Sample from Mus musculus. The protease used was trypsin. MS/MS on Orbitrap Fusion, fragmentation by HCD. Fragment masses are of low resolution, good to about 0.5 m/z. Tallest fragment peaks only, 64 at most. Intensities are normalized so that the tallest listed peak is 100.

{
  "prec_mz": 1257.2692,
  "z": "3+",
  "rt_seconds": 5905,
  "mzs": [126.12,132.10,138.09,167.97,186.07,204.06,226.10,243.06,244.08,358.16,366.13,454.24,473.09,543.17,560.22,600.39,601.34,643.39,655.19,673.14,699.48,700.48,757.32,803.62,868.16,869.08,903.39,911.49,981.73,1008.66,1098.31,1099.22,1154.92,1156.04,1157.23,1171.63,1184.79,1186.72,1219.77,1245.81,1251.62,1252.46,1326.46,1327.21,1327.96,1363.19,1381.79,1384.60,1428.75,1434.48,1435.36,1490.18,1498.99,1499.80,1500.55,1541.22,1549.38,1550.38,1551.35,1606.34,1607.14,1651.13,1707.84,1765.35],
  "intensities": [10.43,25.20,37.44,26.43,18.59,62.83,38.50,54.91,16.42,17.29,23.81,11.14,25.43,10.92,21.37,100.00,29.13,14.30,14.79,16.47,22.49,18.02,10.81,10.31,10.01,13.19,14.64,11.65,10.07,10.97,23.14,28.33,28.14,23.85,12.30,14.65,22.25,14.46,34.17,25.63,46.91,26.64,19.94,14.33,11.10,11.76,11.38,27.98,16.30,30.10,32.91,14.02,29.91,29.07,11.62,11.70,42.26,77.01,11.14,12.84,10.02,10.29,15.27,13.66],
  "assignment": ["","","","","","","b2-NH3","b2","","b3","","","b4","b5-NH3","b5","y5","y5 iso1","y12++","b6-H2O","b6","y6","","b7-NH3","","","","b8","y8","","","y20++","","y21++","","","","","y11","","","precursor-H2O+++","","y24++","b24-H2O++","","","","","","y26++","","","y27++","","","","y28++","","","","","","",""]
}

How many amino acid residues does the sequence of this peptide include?
34 residues in total.

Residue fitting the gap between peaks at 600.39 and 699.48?
Delta = 99.09; match: valine (V) (residue mass 99.07).

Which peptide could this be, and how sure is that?
NQDDSLTETDTLEITDQDMFGDVSTSLVVPEKVK 99%